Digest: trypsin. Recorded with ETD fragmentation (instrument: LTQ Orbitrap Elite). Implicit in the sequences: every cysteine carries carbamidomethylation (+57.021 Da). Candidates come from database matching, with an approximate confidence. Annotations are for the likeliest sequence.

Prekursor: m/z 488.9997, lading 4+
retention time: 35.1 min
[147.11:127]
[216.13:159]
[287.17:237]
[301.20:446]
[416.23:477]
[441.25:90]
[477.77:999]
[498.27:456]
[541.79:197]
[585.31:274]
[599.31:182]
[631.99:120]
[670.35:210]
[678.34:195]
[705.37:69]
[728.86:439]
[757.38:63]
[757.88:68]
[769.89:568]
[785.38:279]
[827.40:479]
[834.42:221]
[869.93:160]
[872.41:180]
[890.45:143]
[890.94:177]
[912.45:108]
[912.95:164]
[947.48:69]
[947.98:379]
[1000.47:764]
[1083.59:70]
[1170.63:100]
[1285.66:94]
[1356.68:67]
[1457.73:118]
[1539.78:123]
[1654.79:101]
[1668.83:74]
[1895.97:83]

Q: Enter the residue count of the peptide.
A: It has 19 residues.

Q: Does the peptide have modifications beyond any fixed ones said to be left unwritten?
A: No.

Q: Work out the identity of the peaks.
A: 147.11 = y1, 216.13 = c2, 287.17 = c3, 301.20 = z3, 416.23 = z4, 441.25 = c5, 477.77 = z8^2+, 498.27 = c6, 541.79 = z9^2+, 585.31 = z10^2+, 599.31 = c7, 670.35 = c8, 678.34 = z12^2+, 705.37 = c14^2+, 728.86 = z13^2+, 757.38 = z14^2+, 757.88 = z14^2+ iso1, 769.89 = c15^2+, 785.38 = c9, 827.40 = c16^2+, 834.42 = z16^2+, 869.93 = z17^2+, 872.41 = c10, 912.45 = c18^2+, 912.95 = c18^2+ iso1, 1000.47 = c11, 1083.59 = z9+H, 1170.63 = z10+H, 1285.66 = z11+H, 1356.68 = z12+H, 1457.73 = z13+H, 1668.83 = z16+H

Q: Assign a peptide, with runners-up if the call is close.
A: TPAGPGTADSQRPREDAVK
Confidence: 99%

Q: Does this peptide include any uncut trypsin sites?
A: 1 left uncut: after R14.

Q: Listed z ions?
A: z3, z4, z8, z9, z10, z12, z13, z14, z16 and z17.